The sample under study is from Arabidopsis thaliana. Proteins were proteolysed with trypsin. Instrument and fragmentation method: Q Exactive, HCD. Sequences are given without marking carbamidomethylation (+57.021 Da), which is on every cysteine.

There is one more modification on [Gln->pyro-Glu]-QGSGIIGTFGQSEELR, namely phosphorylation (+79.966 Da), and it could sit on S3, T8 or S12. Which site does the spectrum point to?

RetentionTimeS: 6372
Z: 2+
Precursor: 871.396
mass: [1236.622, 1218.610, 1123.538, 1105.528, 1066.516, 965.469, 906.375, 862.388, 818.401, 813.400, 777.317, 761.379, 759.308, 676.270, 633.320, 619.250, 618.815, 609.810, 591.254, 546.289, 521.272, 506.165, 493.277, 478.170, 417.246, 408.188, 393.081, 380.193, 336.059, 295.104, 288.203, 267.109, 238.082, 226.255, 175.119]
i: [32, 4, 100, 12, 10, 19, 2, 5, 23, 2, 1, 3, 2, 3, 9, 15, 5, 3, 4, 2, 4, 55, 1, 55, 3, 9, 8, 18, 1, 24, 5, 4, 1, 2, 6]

The modification is located at S3, i.e. [Gln->pyro-Glu]-QGS[Phospho]GIIGTFGQSEELR. For b5 at 506.165, y10 at 1123.538 and y11 at 1236.622, S3 gives a match and placement on T8 gives none. ion(s): b5 at 506.165, y10 at 1123.538 and y11 at 1236.622 | fits: S3 | does not fit: S12.

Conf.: firm
Annotation:
175.12	y1
238.08	b3-H3PO4
288.20	y2
295.10	b4-H3PO4
336.06	b3
393.08	b4
408.19	b5-H3PO4
417.25	y3
478.17	a5
506.17	b5
521.27	b6-H3PO4
546.29	y4
591.25	a6
609.81	y11-H2O^2+
618.82	y11^2+
619.25	b6
633.32	y5
676.27	b7
759.31	b8-H2O
761.38	y6
777.32	b8
818.40	y7
862.39	p-H2O^2+
906.38	b9-H2O
965.47	y8
1066.52	y9
1105.53	y10-H2O
1123.54	y10
1218.61	y11-H2O
1236.62	y11